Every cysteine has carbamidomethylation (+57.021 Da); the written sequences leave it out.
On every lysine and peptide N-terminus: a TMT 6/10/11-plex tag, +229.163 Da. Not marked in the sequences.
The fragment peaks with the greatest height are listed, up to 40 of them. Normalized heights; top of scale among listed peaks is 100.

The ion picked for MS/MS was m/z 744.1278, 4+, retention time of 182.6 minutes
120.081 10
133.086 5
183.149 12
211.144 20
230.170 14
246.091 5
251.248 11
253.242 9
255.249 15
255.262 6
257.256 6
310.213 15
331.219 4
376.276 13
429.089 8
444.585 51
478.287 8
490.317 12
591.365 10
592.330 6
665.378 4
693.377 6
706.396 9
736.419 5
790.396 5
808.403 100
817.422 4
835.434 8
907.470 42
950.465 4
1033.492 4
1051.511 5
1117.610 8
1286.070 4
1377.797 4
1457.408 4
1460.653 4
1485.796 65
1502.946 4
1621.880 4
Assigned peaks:
120.081 imm(F)
183.149 internal PL-CO
211.144 internal PL
230.170 tag ion
246.091 internal MN
310.213 internal VPL
331.219 b_1
376.276 y_1
478.287 b_2
490.317 y_2
591.365 y_3
592.330 b_3
665.378 a_4
693.377 b_4
706.396 y_4
790.396 b_5-H2O
808.403 b_5
817.422 y_5-H2O
835.434 y_5
907.470 b_6
950.465 y_6
1033.492 y_7-H2O
1051.511 y_7
1117.610 b_8
Putative peptide: TFNTDVPLVLMNSFNTDEDTNK
Conf.: secure, 99%
Theoretical neutral mass: 2972.4843 Da
Error: -0.7 ppm
Bond coverage: 14 of 21

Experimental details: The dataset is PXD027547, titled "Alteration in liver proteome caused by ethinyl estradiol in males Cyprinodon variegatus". Species sampled: Cyprinodon variegatus. Conditions of this sample: run type: fraction series; material: liver; sex: male; TMT mix: 5 ethinyl estradiol 100 ng/L pools and 5 solvent control (DMSO) pools; time: 7 days exposure. Proteolysis: trypsin. Instrument | LTQ Orbitrap Elite.